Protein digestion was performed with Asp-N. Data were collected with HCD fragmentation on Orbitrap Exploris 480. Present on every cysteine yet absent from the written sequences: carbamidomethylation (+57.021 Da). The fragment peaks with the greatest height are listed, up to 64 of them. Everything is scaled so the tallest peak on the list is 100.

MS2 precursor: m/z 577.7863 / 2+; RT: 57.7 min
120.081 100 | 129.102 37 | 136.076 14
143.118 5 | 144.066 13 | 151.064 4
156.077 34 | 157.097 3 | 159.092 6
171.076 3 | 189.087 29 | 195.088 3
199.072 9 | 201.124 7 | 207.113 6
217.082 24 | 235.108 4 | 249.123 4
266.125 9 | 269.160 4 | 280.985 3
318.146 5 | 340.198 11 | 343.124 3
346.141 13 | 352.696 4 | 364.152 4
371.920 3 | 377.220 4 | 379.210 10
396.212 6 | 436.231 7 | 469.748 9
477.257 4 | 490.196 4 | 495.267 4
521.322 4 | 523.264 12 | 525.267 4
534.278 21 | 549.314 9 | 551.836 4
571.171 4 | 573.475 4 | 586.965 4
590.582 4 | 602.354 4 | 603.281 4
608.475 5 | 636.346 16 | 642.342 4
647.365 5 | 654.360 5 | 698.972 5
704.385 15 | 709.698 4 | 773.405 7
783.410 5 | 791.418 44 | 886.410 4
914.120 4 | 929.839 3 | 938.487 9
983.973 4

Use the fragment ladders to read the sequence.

The precursor sits at m/z 577.7863 with charge 2+, so the neutral mass is 1153.558 Da.

The y series goes from the C-terminus, and its starting value is water plus a proton (19.018):
y1 156.077: +137.059 = H
y2 269.160: +113.083 = L/I
y3 340.198: +71.038 = A
y4 477.257: +137.059 = H
y5 534.278: +57.021 = G
y6 647.365: +113.087 = L/I
y7 704.385: +57.020 = G
y8 791.418: +87.033 = S
y9 938.487: +147.069 = F
Subtracting the last y ion from MH+: 216.08 = a gap (could be D + T, or E + S, in either order)

b series, N-terminal end first, starting from the mass of a proton (1.007):
b2 217.082: +216.075 = a gap (could be D + T, or E + S, in either order)
b3 364.152: +147.070 = F
b(n) 886.410: +522.258 = unidentified residues
Final b -> MH+ less water: 250.14 = a gap (could be H + L/I, in either order)

From these steps alone: (216.075 Da)FSGLGHALH. I and L are not distinguished.

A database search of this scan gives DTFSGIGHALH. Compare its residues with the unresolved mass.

216.075 = DT (calculated 216.075)
Total: 1153.552 Da calculated, 1153.558 Da from the precursor.

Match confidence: almost certain
Ion assignments:
120.081 imm(F)
156.077 y1
189.087 a2
195.088 internal-GH
199.072 b2-H2O
207.113 internal-FS-CO
217.082 b2
235.108 internal-FS
249.123 internal-TF
266.125 internal-GHA
269.160 y2
340.198 y3
346.141 b3-H2O
352.696 y7++
364.152 b3
379.210 internal-IGHA
396.212 y8++
469.748 y9++
477.257 y4
490.196 b5-H2O
534.278 y5
603.281 b6-H2O
647.365 y6
704.385 y7
773.405 y8-H2O
791.418 y8
886.410 b9
938.487 y9